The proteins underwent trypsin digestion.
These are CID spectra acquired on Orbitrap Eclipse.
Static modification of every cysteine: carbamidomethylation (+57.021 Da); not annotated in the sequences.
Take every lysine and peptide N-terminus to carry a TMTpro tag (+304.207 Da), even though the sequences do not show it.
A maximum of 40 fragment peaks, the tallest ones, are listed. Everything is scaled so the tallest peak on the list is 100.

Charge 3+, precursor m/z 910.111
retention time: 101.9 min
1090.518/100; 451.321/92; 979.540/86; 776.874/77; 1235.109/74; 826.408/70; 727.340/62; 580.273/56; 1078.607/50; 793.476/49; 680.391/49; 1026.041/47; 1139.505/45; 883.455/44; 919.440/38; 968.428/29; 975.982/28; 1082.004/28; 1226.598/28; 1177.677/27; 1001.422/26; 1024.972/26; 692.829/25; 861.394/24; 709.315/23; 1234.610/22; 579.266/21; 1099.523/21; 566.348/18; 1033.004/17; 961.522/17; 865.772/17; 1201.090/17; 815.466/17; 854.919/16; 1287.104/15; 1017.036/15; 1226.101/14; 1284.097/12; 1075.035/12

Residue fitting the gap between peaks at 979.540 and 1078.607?
Observed 99.067, residue mass 99.068, matched to valine (V).

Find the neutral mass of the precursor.
A neutral mass of 2727.311 Da follows from (m/z − 1.00728) × 3.

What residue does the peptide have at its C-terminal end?
K (lysine).

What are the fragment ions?
1090.518 b16-H3PO4++, 451.321 y1+, 979.540 y6+, 776.874 b10-H3PO4++, 826.408 b11-H3PO4++, 727.340 b9-H3PO4++, 580.273 b2+, 1078.607 y7+, 793.476 y4+, 680.391 y3+, 1026.041 y15-H3PO4++, 1139.505 b16++, 919.440 b13-H3PO4++, 968.428 b13++, 975.982 b14-H3PO4++, 1177.677 y8+, 1001.422 b5+, 1024.972 b14++, 692.829 b8++, 709.315 b3+, 579.266 b6++, 566.348 y2+, 1033.004 b15-H3PO4++, 961.522 y6-H2O+, 815.466 y12-H3PO4++, 854.919 b12-H3PO4++, 1075.035 y15++

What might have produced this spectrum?
CDEYERINS(ph)VVGEINDK
ID confidence: 99%